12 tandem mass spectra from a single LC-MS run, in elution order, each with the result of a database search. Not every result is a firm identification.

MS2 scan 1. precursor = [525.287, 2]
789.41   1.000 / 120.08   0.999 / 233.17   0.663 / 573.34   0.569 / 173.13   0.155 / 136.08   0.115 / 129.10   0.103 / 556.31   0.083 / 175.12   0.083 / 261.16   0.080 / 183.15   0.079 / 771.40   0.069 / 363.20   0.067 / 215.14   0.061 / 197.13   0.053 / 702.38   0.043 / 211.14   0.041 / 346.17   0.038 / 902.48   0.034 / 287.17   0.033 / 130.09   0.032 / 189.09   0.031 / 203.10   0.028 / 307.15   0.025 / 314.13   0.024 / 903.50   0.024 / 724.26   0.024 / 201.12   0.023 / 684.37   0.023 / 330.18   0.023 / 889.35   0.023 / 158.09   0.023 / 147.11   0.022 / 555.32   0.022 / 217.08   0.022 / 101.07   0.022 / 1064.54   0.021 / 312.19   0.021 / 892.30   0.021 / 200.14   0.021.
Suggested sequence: FISEPITSR (prob. 99%)
PTMs: none
Formula: C47H76N12O15
Source protein: Methyl-accepting chemotaxis protein (TPE_1408, S5ZZV9)
Ion assignments:
789.41   1.000 <y7> / 120.08   0.999 <immonium F> / 233.17   0.663 <a2> / 573.34   0.569 <y5> / 173.13   0.155 <int IS-CO> / 136.08   0.115 <?> / 129.10   0.103 <?> / 556.31   0.083 <y5-NH3> / 175.12   0.083 <y1> / 261.16   0.080 <b2> / 183.15   0.079 <int PI-CO> / 771.40   0.069 <y7-H2O> / 363.20   0.067 <y3> / 215.14   0.061 <int IT> / 197.13   0.053 <int IT-H2O> / 702.38   0.043 <y6> / 211.14   0.041 <int PI> / 346.17   0.038 <y3-NH3> / 902.48   0.034 <y8> / 287.17   0.033 <y5 2+> / 130.09   0.032 <?> / 189.09   0.031 <int TS> / 203.10   0.028 <?> / 307.15   0.025 <?> / 314.13   0.024 <int SEP> / 903.50   0.024 <?> / 724.26   0.024 <?> / 201.12   0.023 <int IS> / 684.37   0.023 <y6-H2O> / 330.18   0.023 <b3-H2O> / 889.35   0.023 <?> / 158.09   0.023 <y1-NH3> / 147.11   0.022 <?> / 555.32   0.022 <y5-H2O> / 217.08   0.022 <int SE> / 101.07   0.022 <?> / 1064.54   0.021 <?> / 312.19   0.021 <int PIT> / 892.30   0.021 <?> / 200.14   0.021 <?>.

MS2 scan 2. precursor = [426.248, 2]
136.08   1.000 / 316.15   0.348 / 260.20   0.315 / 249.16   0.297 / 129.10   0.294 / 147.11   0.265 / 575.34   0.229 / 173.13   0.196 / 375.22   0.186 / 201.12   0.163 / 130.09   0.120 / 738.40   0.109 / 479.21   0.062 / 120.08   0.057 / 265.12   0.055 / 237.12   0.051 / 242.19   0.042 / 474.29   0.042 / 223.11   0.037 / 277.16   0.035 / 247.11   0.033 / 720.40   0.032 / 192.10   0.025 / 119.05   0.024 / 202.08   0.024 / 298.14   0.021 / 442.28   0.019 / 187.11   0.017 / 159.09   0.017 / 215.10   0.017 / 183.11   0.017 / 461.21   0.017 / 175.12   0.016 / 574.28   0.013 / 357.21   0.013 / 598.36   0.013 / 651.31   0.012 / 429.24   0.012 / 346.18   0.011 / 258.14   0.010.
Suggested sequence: LYTVDLK (prob. 99%)
PTMs: none
Formula: C40H66N8O12
Source protein: UDP-glucose 4-epimerase (galE, S5ZXG7)
Ion assignments:
136.08   1.000 <immonium Y> / 316.15   0.348 <int TVD> / 260.20   0.315 <y2> / 249.16   0.297 <a2> / 129.10   0.294 <y1-H2O> / 147.11   0.265 <y1> / 575.34   0.229 <y5> / 173.13   0.196 <int TV-CO> / 375.22   0.186 <y3> / 201.12   0.163 <int TV> / 130.09   0.120 <y1-NH3> / 738.40   0.109 <y6> / 479.21   0.062 <int YTVD> / 120.08   0.057 <?> / 265.12   0.055 <int YT> / 237.12   0.051 <int YT-CO> / 242.19   0.042 <y2-H2O> / 474.29   0.042 <y4> / 223.11   0.037 <?> / 277.16   0.035 <b2> / 247.11   0.033 <int YT-H2O> / 720.40   0.032 <y6-H2O> / 192.10   0.025 <?> / 119.05   0.024 <?> / 202.08   0.024 <?> / 298.14   0.021 <int TVD-H2O> / 442.28   0.019 <?> / 187.11   0.017 <int VD-CO> / 159.09   0.017 <?> / 215.10   0.017 <int VD> / 183.11   0.017 <int TV-H2O> / 461.21   0.017 <?> / 175.12   0.016 <?> / 574.28   0.013 <?> / 357.21   0.013 <y3-H2O> / 598.36   0.013 <?> / 651.31   0.012 <?> / 429.24   0.012 <int TVDL> / 346.18   0.011 <?> / 258.14   0.010 <?>.

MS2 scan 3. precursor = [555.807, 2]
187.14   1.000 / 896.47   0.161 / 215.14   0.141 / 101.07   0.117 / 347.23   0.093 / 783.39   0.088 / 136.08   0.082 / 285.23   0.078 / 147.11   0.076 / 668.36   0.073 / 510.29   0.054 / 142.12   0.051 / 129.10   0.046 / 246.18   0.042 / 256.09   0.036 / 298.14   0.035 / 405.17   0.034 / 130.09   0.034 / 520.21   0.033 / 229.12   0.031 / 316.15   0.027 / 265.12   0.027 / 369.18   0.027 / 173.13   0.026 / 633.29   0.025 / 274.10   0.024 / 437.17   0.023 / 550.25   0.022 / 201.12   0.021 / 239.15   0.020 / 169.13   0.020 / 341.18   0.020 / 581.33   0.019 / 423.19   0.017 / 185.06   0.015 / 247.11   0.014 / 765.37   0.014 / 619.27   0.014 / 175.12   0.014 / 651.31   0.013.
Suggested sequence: TILDSAYTVK (prob. 99%)
PTMs: none
Formula: C50H83N11O17
Source protein: DUF4139 domain-containing protein (TPE_0016, S6A7Q9)
Ion assignments:
187.14   1.000 <a2> / 896.47   0.161 <y8> / 215.14   0.141 <b2> / 101.07   0.117 <?> / 347.23   0.093 <y3> / 783.39   0.088 <y7> / 136.08   0.082 <immonium Y> / 285.23   0.078 <?> / 147.11   0.076 <y1> / 668.36   0.073 <y6> / 510.29   0.054 <y4> / 142.12   0.051 <?> / 129.10   0.046 <y1-H2O> / 246.18   0.042 <y2> / 256.09   0.036 <int DSA-H2O> / 298.14   0.035 <int LDS-H2O> / 405.17   0.034 <?> / 130.09   0.034 <y1-NH3> / 520.21   0.033 <?> / 229.12   0.031 <int LD> / 316.15   0.027 <int LDS> / 265.12   0.027 <int YT> / 369.18   0.027 <?> / 173.13   0.026 <int TV-CO> / 633.29   0.025 <?> / 274.10   0.024 <int DSA> / 437.17   0.023 <int DSAY> / 550.25   0.022 <?> / 201.12   0.021 <int TV> / 239.15   0.020 <?> / 169.13   0.020 <?> / 341.18   0.020 <?> / 581.33   0.019 <y5> / 423.19   0.017 <int SAYT> / 185.06   0.015 <?> / 247.11   0.014 <int YT-H2O> / 765.37   0.014 <y7-H2O> / 619.27   0.014 <?> / 175.12   0.014 <?> / 651.31   0.013 <?>.

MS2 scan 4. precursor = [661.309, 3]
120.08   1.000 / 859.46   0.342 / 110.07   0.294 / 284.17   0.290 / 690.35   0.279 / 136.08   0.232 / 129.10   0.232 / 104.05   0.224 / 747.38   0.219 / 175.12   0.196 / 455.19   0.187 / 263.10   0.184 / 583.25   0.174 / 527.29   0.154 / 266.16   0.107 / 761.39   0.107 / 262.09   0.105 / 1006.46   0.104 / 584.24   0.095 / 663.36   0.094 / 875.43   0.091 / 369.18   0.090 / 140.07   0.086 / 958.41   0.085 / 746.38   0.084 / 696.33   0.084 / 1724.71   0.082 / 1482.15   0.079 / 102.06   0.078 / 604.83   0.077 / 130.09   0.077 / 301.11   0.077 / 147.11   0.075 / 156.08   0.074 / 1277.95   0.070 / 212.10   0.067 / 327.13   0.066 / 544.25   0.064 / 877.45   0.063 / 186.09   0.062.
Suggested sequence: QTANGEIFDMNAYTAAHK (prob. 90%)
PTMs: none
Formula: C85H128N24O29S
Source protein: Probable endolytic peptidoglycan transglycosylase RlpA (rlpA, S5ZQS7)
Ion assignments:
120.08   1.000 <immonium F> / 859.46   0.342 <?> / 110.07   0.294 <immonium H> / 284.17   0.290 <y2> / 690.35   0.279 <y6> / 136.08   0.232 <immonium Y> / 129.10   0.232 <y1-H2O> / 104.05   0.224 <immonium M> / 747.38   0.219 <?> / 175.12   0.196 <?> / 455.19   0.187 <b5-NH3> / 263.10   0.184 <int FD> / 583.25   0.174 <b6-H2O> / 527.29   0.154 <y5> / 266.16   0.107 <y2-H2O> / 761.39   0.107 <y7> / 262.09   0.105 <?> / 1006.46   0.104 <?> / 584.24   0.095 <b6-NH3> / 663.36   0.094 <?> / 875.43   0.091 <y8> / 369.18   0.090 <?> / 140.07   0.086 <?> / 958.41   0.085 <b9-H2O> / 746.38   0.084 <?> / 696.33   0.084 <b7-H2O> / 1724.71   0.082 <?> / 1482.15   0.079 <?> / 102.06   0.078 <immonium E> / 604.83   0.077 <?> / 130.09   0.077 <y1-NH3> / 301.11   0.077 <int NGE> / 147.11   0.075 <y1> / 156.08   0.074 <?> / 1277.95   0.070 <?> / 212.10   0.067 <b2-H2O> / 327.13   0.066 <?> / 544.25   0.064 <?> / 877.45   0.063 <?> / 186.09   0.062 <int AN>.

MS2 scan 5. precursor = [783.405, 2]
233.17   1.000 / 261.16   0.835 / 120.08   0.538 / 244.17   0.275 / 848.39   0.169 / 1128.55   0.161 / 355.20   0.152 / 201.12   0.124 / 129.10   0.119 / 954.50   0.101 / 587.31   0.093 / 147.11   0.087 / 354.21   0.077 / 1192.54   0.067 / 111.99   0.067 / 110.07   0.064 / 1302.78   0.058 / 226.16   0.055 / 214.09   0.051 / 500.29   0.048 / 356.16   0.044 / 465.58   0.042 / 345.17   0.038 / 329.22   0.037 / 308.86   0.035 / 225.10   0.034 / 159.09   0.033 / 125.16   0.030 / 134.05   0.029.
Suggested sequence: LFISSGLGGM[Oxidation]SGAQPK (prob. 90%)
PTMs: oxidation on M10
Formula: C68H112N18O22S
Source protein: Urocanate hydratase (hutU, S5ZXF6)
Ion assignments:
233.17   1.000 <a2> / 261.16   0.835 <b2> / 120.08   0.538 <immonium F> / 244.17   0.275 <y2> / 848.39   0.169 <y9> / 1128.55   0.161 <?> / 355.20   0.152 <y3-NH3> / 201.12   0.124 <int IS> / 129.10   0.119 <y1-H2O> / 954.50   0.101 <y11-CH4SO> / 587.31   0.093 <y6> / 147.11   0.087 <y1> / 354.21   0.077 <y3-H2O> / 1192.54   0.067 <?> / 111.99   0.067 <?> / 110.07   0.064 <?> / 1302.78   0.058 <?> / 226.16   0.055 <y2-H2O> / 214.09   0.051 <?> / 500.29   0.048 <y5> / 356.16   0.044 <?> / 465.58   0.042 <?> / 345.17   0.038 <?> / 329.22   0.037 <?> / 308.86   0.035 <?> / 225.10   0.034 <?> / 159.09   0.033 <?> / 125.16   0.030 <?> / 134.05   0.029 <?>.

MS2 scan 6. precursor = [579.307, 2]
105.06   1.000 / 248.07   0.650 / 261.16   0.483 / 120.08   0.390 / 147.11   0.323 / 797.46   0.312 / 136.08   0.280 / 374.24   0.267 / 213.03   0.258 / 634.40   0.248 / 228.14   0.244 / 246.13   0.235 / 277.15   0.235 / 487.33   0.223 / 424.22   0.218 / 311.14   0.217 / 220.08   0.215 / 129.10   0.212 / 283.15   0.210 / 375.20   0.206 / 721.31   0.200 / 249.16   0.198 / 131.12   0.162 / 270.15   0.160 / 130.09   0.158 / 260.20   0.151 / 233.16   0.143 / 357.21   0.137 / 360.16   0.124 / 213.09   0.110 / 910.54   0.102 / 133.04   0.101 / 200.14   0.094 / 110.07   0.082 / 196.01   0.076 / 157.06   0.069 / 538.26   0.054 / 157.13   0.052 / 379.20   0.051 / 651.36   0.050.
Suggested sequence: SC[Carbamidomethyl]LYFLNLK (prob. 99%)
PTMs: carbamidomethylation on C2
Formula: C54H84N12O14S
Source protein: Lipoprotein (TPE_1209, S6A8E8)
Ion assignments:
105.06   1.000 <?> / 248.07   0.650 <b2> / 261.16   0.483 <?> / 120.08   0.390 <immonium F> / 147.11   0.323 <y1> / 797.46   0.312 <y6> / 136.08   0.280 <immonium Y> / 374.24   0.267 <y3> / 213.03   0.258 <?> / 634.40   0.248 <y5> / 228.14   0.244 <?> / 246.13   0.235 <?> / 277.15   0.235 <?> / 487.33   0.223 <y4> / 424.22   0.218 <int LYF> / 311.14   0.217 <?> / 220.08   0.215 <a2> / 129.10   0.212 <y1-H2O> / 283.15   0.210 <?> / 375.20   0.206 <int FLN> / 721.31   0.200 <?> / 249.16   0.198 <?> / 131.12   0.162 <?> / 270.15   0.160 <?> / 130.09   0.158 <y1-NH3> / 260.20   0.151 <y2> / 233.16   0.143 <?> / 357.21   0.137 <y3-NH3> / 360.16   0.124 <?> / 213.09   0.110 <?> / 910.54   0.102 <y7> / 133.04   0.101 <immonium C(cam)> / 200.14   0.094 <?> / 110.07   0.082 <?> / 196.01   0.076 <?> / 157.06   0.069 <?> / 538.26   0.054 <int YFLN> / 157.13   0.052 <?> / 379.20   0.051 <?> / 651.36   0.050 <?>.

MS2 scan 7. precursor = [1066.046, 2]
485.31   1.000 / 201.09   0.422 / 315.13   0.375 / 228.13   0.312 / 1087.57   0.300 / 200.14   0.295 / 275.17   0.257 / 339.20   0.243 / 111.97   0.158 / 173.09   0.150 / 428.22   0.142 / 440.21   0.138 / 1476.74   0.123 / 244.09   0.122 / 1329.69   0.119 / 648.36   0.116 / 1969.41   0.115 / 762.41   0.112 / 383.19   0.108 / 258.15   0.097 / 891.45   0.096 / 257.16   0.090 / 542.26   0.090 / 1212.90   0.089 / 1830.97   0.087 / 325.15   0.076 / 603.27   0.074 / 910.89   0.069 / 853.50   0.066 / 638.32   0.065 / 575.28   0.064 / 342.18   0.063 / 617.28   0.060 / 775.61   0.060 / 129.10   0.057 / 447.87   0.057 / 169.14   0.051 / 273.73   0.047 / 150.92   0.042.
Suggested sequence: AENINLFGNAPVENYPLQK (prob. 99%)
PTMs: none
Formula: C96H147N25O30
Source protein: Asparagine--tRNA ligase (asnC, S5ZWS3)
Ion assignments:
485.31   1.000 <y4> / 201.09   0.422 <b2> / 315.13   0.375 <b3> / 228.13   0.312 <int NI> / 1087.57   0.300 <y9> / 200.14   0.295 <int NI-CO> / 275.17   0.257 <y2> / 339.20   0.243 <int PLQ> / 111.97   0.158 <?> / 173.09   0.150 <a2> / 428.22   0.142 <b4> / 440.21   0.138 <int PVEN> / 1476.74   0.123 <y13> / 244.09   0.122 <int EN> / 1329.69   0.119 <y12> / 648.36   0.116 <y5> / 1969.41   0.115 <?> / 762.41   0.112 <y6> / 383.19   0.108 <?> / 258.15   0.097 <y2-NH3> / 891.45   0.096 <y7> / 257.16   0.090 <y2-H2O> / 542.26   0.090 <b5> / 1212.90   0.089 <?> / 1830.97   0.087 <?> / 325.15   0.076 <?> / 603.27   0.074 <int PVENY> / 910.89   0.069 <?> / 853.50   0.066 <?> / 638.32   0.065 <b6-NH3> / 575.28   0.064 <?> / 342.18   0.063 <int NIN> / 617.28   0.060 <?> / 775.61   0.060 <?> / 129.10   0.057 <y1-H2O> / 447.87   0.057 <?> / 169.14   0.051 <?> / 273.73   0.047 <?> / 150.92   0.042 <?>.

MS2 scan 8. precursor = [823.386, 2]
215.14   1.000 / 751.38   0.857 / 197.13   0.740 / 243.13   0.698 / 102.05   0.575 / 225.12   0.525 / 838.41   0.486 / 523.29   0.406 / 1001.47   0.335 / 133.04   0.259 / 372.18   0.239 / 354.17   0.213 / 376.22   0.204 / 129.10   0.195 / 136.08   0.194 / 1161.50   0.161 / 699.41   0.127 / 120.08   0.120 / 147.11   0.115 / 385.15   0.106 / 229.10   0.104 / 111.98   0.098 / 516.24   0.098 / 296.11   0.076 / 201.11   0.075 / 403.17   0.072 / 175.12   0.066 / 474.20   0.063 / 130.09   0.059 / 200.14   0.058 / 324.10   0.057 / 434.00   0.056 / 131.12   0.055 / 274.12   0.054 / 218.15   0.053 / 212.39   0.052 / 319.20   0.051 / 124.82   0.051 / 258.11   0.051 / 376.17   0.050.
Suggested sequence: ELELC[Carbamidomethyl]YSPMFGTAK (prob. 99%)
PTMs: carbamidomethylation on C5
Formula: C73H112N16O23S2
Source protein: Coenzyme A disulfide reductase (TPE_2679, S6A585)
Ion assignments:
215.14   1.000 <a2> / 751.38   0.857 <y7> / 197.13   0.740 <?> / 243.13   0.698 <b2> / 102.05   0.575 <a1> / 225.12   0.525 <b2-H2O> / 838.41   0.486 <y8> / 523.29   0.406 <y5> / 1001.47   0.335 <y9> / 133.04   0.259 <immonium C(cam)> / 372.18   0.239 <b3> / 354.17   0.213 <b3-H2O> / 376.22   0.204 <y4> / 129.10   0.195 <y1-H2O> / 136.08   0.194 <immonium Y> / 1161.50   0.161 <y10> / 699.41   0.127 <?> / 120.08   0.120 <immonium F> / 147.11   0.115 <y1> / 385.15   0.106 <?> / 229.10   0.104 <int PM> / 111.98   0.098 <?> / 516.24   0.098 <?> / 296.11   0.076 <?> / 201.11   0.075 <int PM-CO> / 403.17   0.072 <?> / 175.12   0.066 <?> / 474.20   0.063 <?> / 130.09   0.059 <y1-NH3> / 200.14   0.058 <y2-H2O> / 324.10   0.057 <?> / 434.00   0.056 <?> / 131.12   0.055 <?> / 274.12   0.054 <int LC[Carbamidomethyl]> / 218.15   0.053 <y2> / 212.39   0.052 <?> / 319.20   0.051 <y3> / 124.82   0.051 <?> / 258.11   0.051 <?> / 376.17   0.050 <int PMF>.

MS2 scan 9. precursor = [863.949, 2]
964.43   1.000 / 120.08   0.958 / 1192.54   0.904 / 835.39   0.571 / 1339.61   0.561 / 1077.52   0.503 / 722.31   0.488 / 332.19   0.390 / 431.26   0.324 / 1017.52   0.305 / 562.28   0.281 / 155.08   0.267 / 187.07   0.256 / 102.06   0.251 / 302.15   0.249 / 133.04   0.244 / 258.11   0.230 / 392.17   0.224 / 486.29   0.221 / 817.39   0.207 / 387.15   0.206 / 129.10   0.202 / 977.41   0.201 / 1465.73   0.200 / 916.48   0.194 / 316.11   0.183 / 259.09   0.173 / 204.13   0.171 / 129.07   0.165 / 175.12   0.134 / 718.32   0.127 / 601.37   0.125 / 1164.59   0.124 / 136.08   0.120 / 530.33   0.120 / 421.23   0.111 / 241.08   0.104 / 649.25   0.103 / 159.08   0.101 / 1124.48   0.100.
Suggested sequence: TGIYYTDNSILPEIK (prob. 60%)
Ion assignments:
964.43   1.000 <?> / 120.08   0.958 <?> / 1192.54   0.904 <?> / 835.39   0.571 <?> / 1339.61   0.561 <?> / 1077.52   0.503 <?> / 722.31   0.488 <?> / 332.19   0.390 <?> / 431.26   0.324 <?> / 1017.52   0.305 <?> / 562.28   0.281 <?> / 155.08   0.267 <?> / 187.07   0.256 <?> / 102.06   0.251 <immonium E> / 302.15   0.249 <?> / 133.04   0.244 <?> / 258.11   0.230 <?> / 392.17   0.224 <?> / 486.29   0.221 <y4> / 817.39   0.207 <?> / 387.15   0.206 <?> / 129.10   0.202 <y1-H2O> / 977.41   0.201 <?> / 1465.73   0.200 <?> / 916.48   0.194 <?> / 316.11   0.183 <?> / 259.09   0.173 <?> / 204.13   0.171 <?> / 129.07   0.165 <?> / 175.12   0.134 <?> / 718.32   0.127 <?> / 601.37   0.125 <?> / 1164.59   0.124 <?> / 136.08   0.120 <immonium Y> / 530.33   0.120 <?> / 421.23   0.111 <?> / 241.08   0.104 <?> / 649.25   0.103 <?> / 159.08   0.101 <b2> / 1124.48   0.100 <?>.
Another precursor seems to contribute: AGEEFDIELC[Carbamidomethyl]GLGC[Carbamidomethyl]R [z=2] - 129.07 -> b2 | 175.12 -> y1 | 258.11 -> b3 | 387.15 -> b4 | 392.17 -> y3 | 562.28 -> y5 | 649.25 -> b6 | 722.31 -> y6 | 835.39 -> y7 | 964.43 -> y8 | 1077.52 -> y9 | 1192.54 -> y10 | 1339.61 -> y11

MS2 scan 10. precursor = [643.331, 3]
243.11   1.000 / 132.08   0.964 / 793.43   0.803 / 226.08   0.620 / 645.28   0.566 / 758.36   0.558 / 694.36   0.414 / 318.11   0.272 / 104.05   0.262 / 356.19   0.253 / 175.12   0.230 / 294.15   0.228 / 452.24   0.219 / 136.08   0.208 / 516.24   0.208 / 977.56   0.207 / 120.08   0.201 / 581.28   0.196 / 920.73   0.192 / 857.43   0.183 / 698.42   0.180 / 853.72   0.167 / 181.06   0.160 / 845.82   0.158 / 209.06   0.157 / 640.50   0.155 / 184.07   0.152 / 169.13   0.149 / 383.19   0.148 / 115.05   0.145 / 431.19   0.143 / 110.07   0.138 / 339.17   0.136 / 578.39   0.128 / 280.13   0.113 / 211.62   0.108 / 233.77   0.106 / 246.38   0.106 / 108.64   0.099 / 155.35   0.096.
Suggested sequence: NQIMADITALVIEGM[Oxidation]HR (prob. 90%)
PTMs: oxidation on M15
Formula: C81H138N24O26S2
Source protein: Late competence development protein ComFB (TPE_2529, S6A514)
Ion assignments:
243.11   1.000 <b2> / 132.08   0.964 <?> / 793.43   0.803 <y7-CH4SO> / 226.08   0.620 <b2-NH3> / 645.28   0.566 <y5> / 758.36   0.558 <y6> / 694.36   0.414 <?> / 318.11   0.272 <int MAD> / 104.05   0.262 <immonium M> / 356.19   0.253 <b3> / 175.12   0.230 <y1> / 294.15   0.228 <?> / 452.24   0.219 <y4-CH4SO> / 136.08   0.208 <?> / 516.24   0.208 <y4> / 977.56   0.207 <y9-CH4SO> / 120.08   0.201 <?> / 581.28   0.196 <y5-CH4SO> / 920.73   0.192 <?> / 857.43   0.183 <y7> / 698.42   0.180 <?> / 853.72   0.167 <?> / 181.06   0.160 <?> / 845.82   0.158 <?> / 209.06   0.157 <?> / 640.50   0.155 <?> / 184.07   0.152 <?> / 169.13   0.149 <?> / 383.19   0.148 <?> / 115.05   0.145 <?> / 431.19   0.143 <int IMAD> / 110.07   0.138 <immonium H> / 339.17   0.136 <b3-NH3> / 578.39   0.128 <?> / 280.13   0.113 <?> / 211.62   0.108 <?> / 233.77   0.106 <?> / 246.38   0.106 <?> / 108.64   0.099 <?> / 155.35   0.096 <?>.

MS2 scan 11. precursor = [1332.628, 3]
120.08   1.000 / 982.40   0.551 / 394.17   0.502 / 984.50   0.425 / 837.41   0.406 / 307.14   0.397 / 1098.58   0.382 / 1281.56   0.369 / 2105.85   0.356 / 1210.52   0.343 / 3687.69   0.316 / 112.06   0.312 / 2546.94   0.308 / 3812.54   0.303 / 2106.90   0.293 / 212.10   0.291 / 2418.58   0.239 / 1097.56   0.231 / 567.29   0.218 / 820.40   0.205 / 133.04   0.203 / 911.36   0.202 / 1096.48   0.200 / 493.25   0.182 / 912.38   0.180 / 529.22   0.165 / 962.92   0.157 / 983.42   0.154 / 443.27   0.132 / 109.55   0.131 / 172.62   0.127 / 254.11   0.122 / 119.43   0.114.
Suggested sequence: NPNLGANGVFIFSDC[Carbamidomethyl]AVIPSPSSEQLADIAC[Carbamidomethyl]SAAQSC[Carbamidomethyl]K (prob. 90%)
PTMs: carbamidomethylation on C15, carbamidomethylation on C31 and carbamidomethylation on C37
Formula: C169H267N47O59S3
Source protein: Phosphate acetyltransferase (pta, S6A3H8)
Ion assignments:
120.08   1.000 <immonium F> / 982.40   0.551 <y9> / 394.17   0.502 <y3> / 984.50   0.425 <b10> / 837.41   0.406 <b9> / 307.14   0.397 <y2> / 1098.58   0.382 <?> / 1281.56   0.369 <y12> / 2105.85   0.356 <?> / 1210.52   0.343 <y11> / 3687.69   0.316 <?> / 112.06   0.312 <?> / 2546.94   0.308 <?> / 3812.54   0.303 <?> / 2106.90   0.293 <?> / 212.10   0.291 <b2> / 2418.58   0.239 <?> / 1097.56   0.231 <b11> / 567.29   0.218 <b6> / 820.40   0.205 <b9-NH3> / 133.04   0.203 <immonium C(cam)> / 911.36   0.202 <y8> / 1096.48   0.200 <?> / 493.25   0.182 <?> / 912.38   0.180 <?> / 529.22   0.165 <int PSSEQ> / 962.92   0.157 <?> / 983.42   0.154 <?> / 443.27   0.132 <?> / 109.55   0.131 <?> / 172.62   0.127 <?> / 254.11   0.122 <?> / 119.43   0.114 <?>.

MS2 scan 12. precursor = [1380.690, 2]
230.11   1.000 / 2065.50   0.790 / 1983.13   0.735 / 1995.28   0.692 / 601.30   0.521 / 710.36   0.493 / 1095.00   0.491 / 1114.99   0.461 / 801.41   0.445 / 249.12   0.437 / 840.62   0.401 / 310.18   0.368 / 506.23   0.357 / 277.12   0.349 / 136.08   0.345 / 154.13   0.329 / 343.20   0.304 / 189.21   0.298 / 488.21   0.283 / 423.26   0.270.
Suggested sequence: EFTQILSIAEFNAEGLSAESAEIYK (prob. 60%)
Ion assignments:
230.11   1.000 <int TQ> / 2065.50   0.790 <?> / 1983.13   0.735 <?> / 1995.28   0.692 <?> / 601.30   0.521 <b5-H2O> / 710.36   0.493 <y6> / 1095.00   0.491 <?> / 1114.99   0.461 <?> / 801.41   0.445 <b7-H2O> / 249.12   0.437 <a2> / 840.62   0.401 <?> / 310.18   0.368 <y2> / 506.23   0.357 <b4> / 277.12   0.349 <b2> / 136.08   0.345 <immonium Y> / 154.13   0.329 <?> / 343.20   0.304 <int TQI> / 189.21   0.298 <?> / 488.21   0.283 <b4-H2O> / 423.26   0.270 <y3>.

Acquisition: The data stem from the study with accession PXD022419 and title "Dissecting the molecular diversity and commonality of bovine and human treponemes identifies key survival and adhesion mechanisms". The sample: organism: Treponema pedis; material: cell pellet. Peptides were generated by digestion with trypsin. Acquired on Q Exactive.